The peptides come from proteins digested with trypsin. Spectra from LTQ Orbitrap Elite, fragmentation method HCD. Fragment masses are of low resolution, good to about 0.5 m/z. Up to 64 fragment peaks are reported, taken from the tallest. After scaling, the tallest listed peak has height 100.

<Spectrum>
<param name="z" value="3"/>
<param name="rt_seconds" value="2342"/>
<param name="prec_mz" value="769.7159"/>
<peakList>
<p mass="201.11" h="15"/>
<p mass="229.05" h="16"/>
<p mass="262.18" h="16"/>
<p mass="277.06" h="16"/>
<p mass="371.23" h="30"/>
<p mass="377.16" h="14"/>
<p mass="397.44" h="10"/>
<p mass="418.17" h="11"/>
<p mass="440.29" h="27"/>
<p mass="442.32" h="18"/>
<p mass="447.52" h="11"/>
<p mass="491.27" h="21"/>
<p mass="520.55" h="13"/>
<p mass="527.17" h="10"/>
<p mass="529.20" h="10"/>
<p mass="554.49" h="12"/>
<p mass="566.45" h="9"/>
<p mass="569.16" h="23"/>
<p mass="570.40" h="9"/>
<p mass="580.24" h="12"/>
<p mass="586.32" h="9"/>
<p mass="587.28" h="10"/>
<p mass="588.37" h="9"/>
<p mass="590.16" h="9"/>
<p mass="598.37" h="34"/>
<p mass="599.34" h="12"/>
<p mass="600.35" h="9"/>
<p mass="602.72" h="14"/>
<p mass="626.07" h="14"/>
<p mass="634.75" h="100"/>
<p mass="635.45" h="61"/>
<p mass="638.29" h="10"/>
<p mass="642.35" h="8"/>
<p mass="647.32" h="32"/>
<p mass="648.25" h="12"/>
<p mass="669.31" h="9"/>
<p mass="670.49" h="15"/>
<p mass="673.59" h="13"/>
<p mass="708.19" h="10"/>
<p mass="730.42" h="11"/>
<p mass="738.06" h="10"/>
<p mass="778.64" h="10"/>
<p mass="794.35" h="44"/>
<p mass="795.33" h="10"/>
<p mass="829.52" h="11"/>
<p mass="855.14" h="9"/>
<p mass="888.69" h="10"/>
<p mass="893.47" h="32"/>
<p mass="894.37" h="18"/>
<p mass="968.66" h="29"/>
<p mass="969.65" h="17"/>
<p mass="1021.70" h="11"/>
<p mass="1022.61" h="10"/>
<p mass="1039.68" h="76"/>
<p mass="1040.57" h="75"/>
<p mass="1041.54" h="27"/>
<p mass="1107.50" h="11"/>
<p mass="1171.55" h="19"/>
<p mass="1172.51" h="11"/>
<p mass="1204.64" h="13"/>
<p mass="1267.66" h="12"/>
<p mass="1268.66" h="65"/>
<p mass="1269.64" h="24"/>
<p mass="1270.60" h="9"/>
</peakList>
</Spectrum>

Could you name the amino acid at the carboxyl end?
Lysine, symbol K.

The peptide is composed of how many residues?
Length: 22 residues.

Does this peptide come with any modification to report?
Yes, record oxidation on M16.

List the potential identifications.
  KVVISAPSADAPMFVM(+15.99)GVNDDK 99%

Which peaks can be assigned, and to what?
634.75: y11++ or b13++
1039.68: b11
1268.66: y11
794.35: y7
598.37: b6
647.32: y6
893.47: y8
968.66: b10
440.29: b4
1269.64: y11 isotope
569.16: b12++
491.27: y4
1171.55: y10
894.37: y8 isotope
969.65: b10 isotope
262.18: y2
670.49: y12++
377.16: y3
520.55: b11++
1267.66: b13
599.34: b6 isotope
648.25: y6 isotope
1172.51: y10 isotope
795.33: y7 isotope
708.19: b14++
586.32: y10++

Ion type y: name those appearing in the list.
y2, y3, y4, y6, y7, y8, y10, y11 and y12.

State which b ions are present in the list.
b4, b6, b10, b11, b12, b13 and b14.